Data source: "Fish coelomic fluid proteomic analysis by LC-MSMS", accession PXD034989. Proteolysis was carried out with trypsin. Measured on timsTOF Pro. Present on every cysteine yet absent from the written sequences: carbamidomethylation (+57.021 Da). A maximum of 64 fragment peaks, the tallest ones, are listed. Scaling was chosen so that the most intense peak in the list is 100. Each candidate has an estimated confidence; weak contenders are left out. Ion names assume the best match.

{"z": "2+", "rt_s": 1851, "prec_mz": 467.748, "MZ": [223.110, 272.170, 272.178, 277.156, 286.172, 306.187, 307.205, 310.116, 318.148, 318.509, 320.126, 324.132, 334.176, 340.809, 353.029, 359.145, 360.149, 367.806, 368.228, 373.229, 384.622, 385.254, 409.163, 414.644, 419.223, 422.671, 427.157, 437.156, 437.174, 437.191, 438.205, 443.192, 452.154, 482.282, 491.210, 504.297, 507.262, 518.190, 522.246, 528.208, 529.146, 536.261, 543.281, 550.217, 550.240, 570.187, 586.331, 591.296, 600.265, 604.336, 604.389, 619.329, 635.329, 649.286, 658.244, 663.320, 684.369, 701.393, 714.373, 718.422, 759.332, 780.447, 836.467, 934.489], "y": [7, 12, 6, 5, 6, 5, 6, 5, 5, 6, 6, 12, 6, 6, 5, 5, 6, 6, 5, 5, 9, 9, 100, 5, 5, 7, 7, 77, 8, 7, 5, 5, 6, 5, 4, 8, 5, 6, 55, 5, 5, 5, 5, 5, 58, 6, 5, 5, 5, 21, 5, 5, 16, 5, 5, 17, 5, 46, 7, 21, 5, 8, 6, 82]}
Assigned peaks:
ion	m/z
y2	272.170
y3-NH3	368.228
y3	385.254
b4	437.156
b5	550.240
a6	635.329
b6	663.320
prec	934.489
Likeliest peptide: MSMSLLPR [likely, 65%]